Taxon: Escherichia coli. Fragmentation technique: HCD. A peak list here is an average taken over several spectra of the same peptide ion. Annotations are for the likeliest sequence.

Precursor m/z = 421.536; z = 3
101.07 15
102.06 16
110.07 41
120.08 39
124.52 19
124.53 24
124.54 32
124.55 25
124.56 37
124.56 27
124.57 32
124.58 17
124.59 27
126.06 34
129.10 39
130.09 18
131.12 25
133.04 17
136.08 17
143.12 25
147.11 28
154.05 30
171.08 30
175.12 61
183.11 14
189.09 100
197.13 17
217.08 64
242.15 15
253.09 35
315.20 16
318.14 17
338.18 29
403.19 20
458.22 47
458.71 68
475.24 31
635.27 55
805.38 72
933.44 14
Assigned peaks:
101.07,imm. Q
102.06,imm. E
110.07,imm. H
133.04,imm. C(cam)
136.08,imm. Y
175.12,y1
189.09,a2
217.08,b2
242.15,int(IQ)
318.14,y4++
338.18,y2
403.19,y6++
458.71,y7-NH3++
475.24,y3
635.27,y4
805.38,y6
933.44,y7
Sequence: SEIQGIC[+57.0215]HYR
Posterior probability: 0.99
PTMs: carbamidomethylation on C7
Chemical formula: C53H83N17O17S
Calculated mass: 1261.5874 Da
Share of listed intensity explained: 51%
Cleavages seen: 7 of 9
Protein: Protein TraP (traP, P41068)
Taxon: Escherichia coli
Stretches of unproven order: S1-E2, G5-I6